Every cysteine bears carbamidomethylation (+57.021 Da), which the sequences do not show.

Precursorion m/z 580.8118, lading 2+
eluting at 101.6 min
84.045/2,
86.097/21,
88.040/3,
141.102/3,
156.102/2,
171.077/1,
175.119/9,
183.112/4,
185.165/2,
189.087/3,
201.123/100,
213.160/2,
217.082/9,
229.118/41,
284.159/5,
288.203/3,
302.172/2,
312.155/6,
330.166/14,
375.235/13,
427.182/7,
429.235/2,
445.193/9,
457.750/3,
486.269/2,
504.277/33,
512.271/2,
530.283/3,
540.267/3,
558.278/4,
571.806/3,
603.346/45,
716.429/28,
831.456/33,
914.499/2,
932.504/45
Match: DLTDLVESLR
Confidence in the match: 0.99
Molecular formula: C49H85N13O19
Calculated monoisotopic mass: 1159.6085 Da
Intensity explained: 96%
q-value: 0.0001
Assignments:
84.045/2 "Imm-E-H2O",
86.097/21 "Imm-L/I",
88.040/3 "a1",
141.102/3 "n/a",
156.102/2 "n/a",
171.077/1 "n/a",
175.119/9 "y1",
183.112/4 "n/a",
185.165/2 "int LV-CO",
189.087/3 "int TD-CO",
201.123/100 "a2",
213.160/2 "int LV",
217.082/9 "int TD",
229.118/41 "b2",
284.159/5 "n/a",
288.203/3 "y2",
302.172/2 "n/a",
312.155/6 "b3-H2O",
330.166/14 "b3",
375.235/13 "y3",
427.182/7 "b4-H2O",
429.235/2 "int TDLV",
445.193/9 "b4",
457.750/3 "y8-H2O 2+",
486.269/2 "y4-H2O",
504.277/33 "y4",
512.271/2 "n/a",
530.283/3 "a5",
540.267/3 "b5-H2O",
558.278/4 "b5",
571.806/3 "precursor-H2O 2+",
603.346/45 "y5",
716.429/28 "y6",
831.456/33 "y7",
914.499/2 "y8-H2O",
932.504/45 "y8"

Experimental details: The sample under study is from Giardia lamblia ATCC 50803. Sample details: material: trophozoite cells; medium: TYI-S-33; strain: WB-C6; genotype: parental, metronidazole sensitive. Digestion of the proteins employed trypsin. The mass spectrometer used was Q Exactive Plus, with HCD as the fragmentation method.